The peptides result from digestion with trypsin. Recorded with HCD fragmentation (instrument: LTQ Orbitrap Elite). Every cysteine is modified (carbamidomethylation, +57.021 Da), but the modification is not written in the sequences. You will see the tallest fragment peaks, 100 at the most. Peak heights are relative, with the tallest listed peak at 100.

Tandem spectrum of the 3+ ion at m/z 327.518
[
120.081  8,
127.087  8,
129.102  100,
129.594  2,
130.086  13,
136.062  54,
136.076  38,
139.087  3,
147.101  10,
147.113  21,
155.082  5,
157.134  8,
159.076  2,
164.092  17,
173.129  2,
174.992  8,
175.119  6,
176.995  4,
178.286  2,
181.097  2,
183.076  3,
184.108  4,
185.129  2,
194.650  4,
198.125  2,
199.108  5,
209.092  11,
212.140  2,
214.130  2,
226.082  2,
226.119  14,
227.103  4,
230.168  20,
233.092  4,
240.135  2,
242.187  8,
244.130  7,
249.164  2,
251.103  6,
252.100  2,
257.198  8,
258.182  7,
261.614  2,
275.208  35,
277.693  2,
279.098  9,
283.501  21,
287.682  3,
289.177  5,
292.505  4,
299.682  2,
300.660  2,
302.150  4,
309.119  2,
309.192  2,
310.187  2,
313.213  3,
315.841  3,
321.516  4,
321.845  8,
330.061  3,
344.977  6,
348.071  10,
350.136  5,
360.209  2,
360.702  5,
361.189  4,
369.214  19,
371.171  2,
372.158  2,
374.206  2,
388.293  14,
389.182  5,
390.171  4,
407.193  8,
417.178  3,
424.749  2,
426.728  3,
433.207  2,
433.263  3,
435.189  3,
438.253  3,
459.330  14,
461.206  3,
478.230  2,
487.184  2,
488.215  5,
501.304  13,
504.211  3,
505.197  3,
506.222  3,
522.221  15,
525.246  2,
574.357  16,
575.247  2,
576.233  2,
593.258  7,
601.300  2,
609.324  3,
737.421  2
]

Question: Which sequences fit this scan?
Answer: {"DKYDAIKK": "very high"}

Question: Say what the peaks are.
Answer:
* 129.102 = y1-H2O
* 136.076 = Y immonium
* 275.208 = y2
* 147.113 = y1
* 230.168 = y4^2
* 369.214 = y6^2
* 574.357 = y5
* 522.221 = b4
* 226.119 = b2-H2O
* 459.330 = y4
* 388.293 = y3
* 130.086 = y1-NH3
* 279.098 = YD internal
* 407.193 = b3
* 157.134 = AI-CO internal
* 321.845 = precursor-NH3^3
* 242.187 = IK internal
* 257.198 = y2-H2O
* 593.258 = b5
* 258.182 = y2-NH3
* 244.130 = b2
* 251.103 = YD-CO internal
* 350.136 = YDA internal
* 389.182 = b3-H2O
* 360.702 = y6-NH3^2
* 289.177 = y7^3
* 194.650 = y3^2
* 321.516 = precursor-H2O^3
* 227.103 = b2-NH3
* 390.171 = b3-NH3
* 433.263 = y7^2
* 505.197 = b4-NH3
* 504.211 = b4-H2O
* 287.682 = y5^2
* 478.230 = KYDA internal
* 737.421 = y6
* 360.209 = y6-H2O^2
* 424.749 = y7-NH3^2
* 261.614 = b4^2
* 576.233 = b5-NH3
* 129.594 = y2-NH3^2
* 575.247 = b5-H2O
* 185.129 = AI internal